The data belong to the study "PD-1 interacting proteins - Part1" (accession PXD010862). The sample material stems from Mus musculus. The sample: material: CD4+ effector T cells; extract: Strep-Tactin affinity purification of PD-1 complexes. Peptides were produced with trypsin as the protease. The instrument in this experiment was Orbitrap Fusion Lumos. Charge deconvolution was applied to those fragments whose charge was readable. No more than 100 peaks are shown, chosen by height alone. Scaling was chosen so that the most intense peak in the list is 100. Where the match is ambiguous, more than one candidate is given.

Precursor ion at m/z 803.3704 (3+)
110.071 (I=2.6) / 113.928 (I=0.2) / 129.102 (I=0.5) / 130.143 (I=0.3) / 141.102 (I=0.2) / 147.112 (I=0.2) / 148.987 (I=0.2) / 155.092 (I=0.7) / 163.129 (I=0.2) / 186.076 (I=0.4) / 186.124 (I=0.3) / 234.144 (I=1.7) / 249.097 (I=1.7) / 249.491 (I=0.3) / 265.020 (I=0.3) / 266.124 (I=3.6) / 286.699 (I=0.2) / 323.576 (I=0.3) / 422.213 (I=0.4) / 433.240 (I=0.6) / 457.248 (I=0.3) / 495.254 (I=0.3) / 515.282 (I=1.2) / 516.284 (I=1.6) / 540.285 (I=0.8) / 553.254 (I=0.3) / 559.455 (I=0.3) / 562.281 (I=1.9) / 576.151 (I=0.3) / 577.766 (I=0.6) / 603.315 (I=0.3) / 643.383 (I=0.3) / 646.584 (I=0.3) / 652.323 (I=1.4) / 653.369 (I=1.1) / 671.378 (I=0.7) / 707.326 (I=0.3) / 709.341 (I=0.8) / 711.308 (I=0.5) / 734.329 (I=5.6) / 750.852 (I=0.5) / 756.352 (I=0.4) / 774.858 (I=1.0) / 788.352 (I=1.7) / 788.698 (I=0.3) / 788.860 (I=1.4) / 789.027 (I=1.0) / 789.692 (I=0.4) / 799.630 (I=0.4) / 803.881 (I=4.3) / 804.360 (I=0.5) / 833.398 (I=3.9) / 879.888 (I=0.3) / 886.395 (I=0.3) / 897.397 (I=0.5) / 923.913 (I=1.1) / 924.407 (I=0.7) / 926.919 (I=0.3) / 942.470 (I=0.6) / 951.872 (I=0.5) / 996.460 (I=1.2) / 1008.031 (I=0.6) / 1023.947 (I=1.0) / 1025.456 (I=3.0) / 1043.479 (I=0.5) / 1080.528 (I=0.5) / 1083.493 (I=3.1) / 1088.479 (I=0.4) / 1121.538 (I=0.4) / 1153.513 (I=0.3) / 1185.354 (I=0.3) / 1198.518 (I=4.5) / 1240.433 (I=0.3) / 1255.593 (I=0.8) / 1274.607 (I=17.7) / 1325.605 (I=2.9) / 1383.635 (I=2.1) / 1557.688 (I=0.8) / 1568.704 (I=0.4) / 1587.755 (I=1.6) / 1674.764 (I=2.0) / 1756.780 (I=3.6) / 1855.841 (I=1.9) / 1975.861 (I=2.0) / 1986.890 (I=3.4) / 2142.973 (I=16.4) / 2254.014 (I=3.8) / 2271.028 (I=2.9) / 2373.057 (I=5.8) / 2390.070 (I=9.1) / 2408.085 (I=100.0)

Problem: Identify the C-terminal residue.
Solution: Lysine, written K.

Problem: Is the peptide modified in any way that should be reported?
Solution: Yes, record carbamidomethylation on K11.

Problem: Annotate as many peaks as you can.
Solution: 110.071 immonium H, 129.102 y1-H2O, 147.112 y1, 234.144 y2, 249.097 b2-NH3, 266.124 b2, 422.213 b4, 433.240 y4, 553.254 b5, 562.281 y5, 652.323 b6, 709.341 b7, 734.329 y7, 756.352 y13²⁺, 788.352 b14²⁺, 788.860 b14²⁺ isotope, 833.398 y8, 897.397 b9, 923.913 b17²⁺, 924.407 b17²⁺ isotope, 996.460 y9, 1023.947 b19²⁺, 1025.456 b10, 1043.479 y19²⁺, 1083.493 y10, 1198.518 y11, 1325.605 b12, 1383.635 y12, 1557.688 b14-H2O, 1568.704 y14, 1674.764 b15, 1756.780 y16, 1855.841 y17, 1975.861 b18, 1986.890 y18, 2142.973 y20, 2254.014 y21-NH3, 2271.028 y21, 2408.085 prec

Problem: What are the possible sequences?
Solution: HQGVMVGMGQK(cam)DSYVGDEAQSK, 90%

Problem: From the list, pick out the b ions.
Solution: b2, b4, b5, b6, b7, b9, b10, b12, b14, b15, b17, b18 and b19.

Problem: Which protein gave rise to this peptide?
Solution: Actin, cytoplasmic 2 (Actg1, P63260), residues 40 to 61 (shared; other genes: 6).

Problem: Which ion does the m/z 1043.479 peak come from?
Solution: The annotation at m/z 1043.479 is y19²⁺, which stands for the last 19 residues (VMVGMGQKDSYVGDEAQSK), charge 2+.